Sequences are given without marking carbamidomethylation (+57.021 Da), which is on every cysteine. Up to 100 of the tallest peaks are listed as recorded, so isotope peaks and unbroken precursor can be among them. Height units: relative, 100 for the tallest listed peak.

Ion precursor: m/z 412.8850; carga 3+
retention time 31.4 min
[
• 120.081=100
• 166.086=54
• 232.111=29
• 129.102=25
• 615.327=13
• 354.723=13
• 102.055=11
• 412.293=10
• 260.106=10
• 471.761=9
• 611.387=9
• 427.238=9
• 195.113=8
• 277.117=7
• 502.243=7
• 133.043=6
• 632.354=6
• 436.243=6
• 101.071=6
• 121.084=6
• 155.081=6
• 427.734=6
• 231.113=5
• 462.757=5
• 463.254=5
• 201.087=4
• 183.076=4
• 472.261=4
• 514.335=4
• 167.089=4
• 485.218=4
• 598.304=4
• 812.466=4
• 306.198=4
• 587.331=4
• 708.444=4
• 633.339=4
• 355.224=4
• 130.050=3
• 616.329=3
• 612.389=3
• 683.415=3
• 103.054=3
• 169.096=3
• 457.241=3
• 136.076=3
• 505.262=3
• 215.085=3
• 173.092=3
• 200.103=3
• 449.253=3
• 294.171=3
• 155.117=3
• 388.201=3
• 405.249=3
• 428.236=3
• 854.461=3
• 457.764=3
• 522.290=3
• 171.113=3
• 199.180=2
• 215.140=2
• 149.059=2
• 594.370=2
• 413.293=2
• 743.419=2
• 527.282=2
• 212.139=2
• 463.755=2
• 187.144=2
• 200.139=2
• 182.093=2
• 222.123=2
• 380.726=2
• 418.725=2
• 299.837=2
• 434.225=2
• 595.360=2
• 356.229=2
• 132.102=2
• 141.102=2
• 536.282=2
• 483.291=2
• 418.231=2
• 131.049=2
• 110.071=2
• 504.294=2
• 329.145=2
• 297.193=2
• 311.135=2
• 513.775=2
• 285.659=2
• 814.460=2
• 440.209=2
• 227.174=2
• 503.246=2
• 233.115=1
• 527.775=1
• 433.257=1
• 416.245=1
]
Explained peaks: 166.086: y1 | 260.106: b2 | 388.201: b3 | 502.243: b4 | 615.327: b5 | 743.419: b6 | 436.243: b7^2 | 471.761: b8^2 | 536.282: b9^2 | 277.117: y2-H2O | 485.218: b4-NH3 | 598.304: b5-NH3 | 854.461: b7-NH3 | 427.238: b7-H2O^2 | 427.734: b7-NH3^2 | 462.757: b8-H2O^2 | 527.282: b9-H2O^2 | 527.775: b9-NH3^2 | 133.043: a1 | 232.111: a2 | 587.331: a5 | 173.092: internal AE-CO | 183.076: internal AE-H2O | 200.103: internal QA | 201.087: internal AE | 311.135: internal QAE-H2O | 329.145: internal QAE | 356.229: internal KNI | 457.241: internal KQAE | 101.071: imm Q | 102.055: imm E | 120.081: imm F | 121.084: imm F iso1 | 167.089: y1 iso1 | 233.115: a2 iso1 | 428.236: b7-NH3^2 iso1 | 463.254: b8-H2O^2 iso1 | 463.755: b8-H2O^2 iso2 | 472.261: b8^2 iso1 | 503.246: b4 iso1 | 616.329: b5 iso1
Peptide: CVKNIKQAEF
Confidence in the match: 0.99
Calculated mass: 1235.6332 Da
Share of listed intensity explained: 63%
Order not fixed by the main ion series: C1-V2

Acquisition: The sample derives from Homo sapiens. Sample conditions: material: prefrontal cortex, sarkosyl-insoluble filament extract; clinical group: FTLD-TDP type C; extract: sarkosyl-insoluble, chymotrypsin digest; fraction: 2. Digested with chymotrypsin. Fragment spectra were generated by HCD and measured on Q Exactive Plus.